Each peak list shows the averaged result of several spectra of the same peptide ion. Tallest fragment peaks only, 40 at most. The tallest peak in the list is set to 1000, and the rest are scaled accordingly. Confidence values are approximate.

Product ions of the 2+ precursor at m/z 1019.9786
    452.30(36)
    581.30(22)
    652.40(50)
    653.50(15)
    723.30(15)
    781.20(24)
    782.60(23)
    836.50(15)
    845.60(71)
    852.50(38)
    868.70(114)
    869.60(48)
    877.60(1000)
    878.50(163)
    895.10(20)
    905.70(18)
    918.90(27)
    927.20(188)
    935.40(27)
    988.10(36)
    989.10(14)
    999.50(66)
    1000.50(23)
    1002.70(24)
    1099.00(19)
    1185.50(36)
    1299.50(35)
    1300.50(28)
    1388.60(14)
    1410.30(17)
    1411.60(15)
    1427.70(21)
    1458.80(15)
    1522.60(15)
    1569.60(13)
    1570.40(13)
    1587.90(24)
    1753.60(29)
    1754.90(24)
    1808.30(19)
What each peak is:
- y4, 452.30
- y5, 581.30
- y6, 652.40
- y6 M+1, 653.50
- b8-18, 836.50
- y8, 852.50
- y16-18^2, 868.70
- y16^2, 877.60
- y17^2, 927.20
- y9, 999.50
- y9 M+1, 1000.50
- y11, 1185.50
- y12, 1299.50
- y12 M+1, 1300.50
- y13, 1427.70
- b14, 1458.80
- b15, 1587.90
Putative IDs: {"SVVPTQQNSVM(ox)AEAEGYGR": 0.99}
Chemical formula: C84H135N25O32S | Calculated mass: 2037.9426 Da | Share of listed intensity explained: 71% | Backbone bonds with an ion: 10 of 18 | From protein: Protein NIF3 homolog (SPCC126.12, O94404)

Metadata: The sample comes from Schizosaccharomyces pombe. The spectra were recorded with CID fragmentation. The fragment scans are low resolution (about ±0.5 m/z).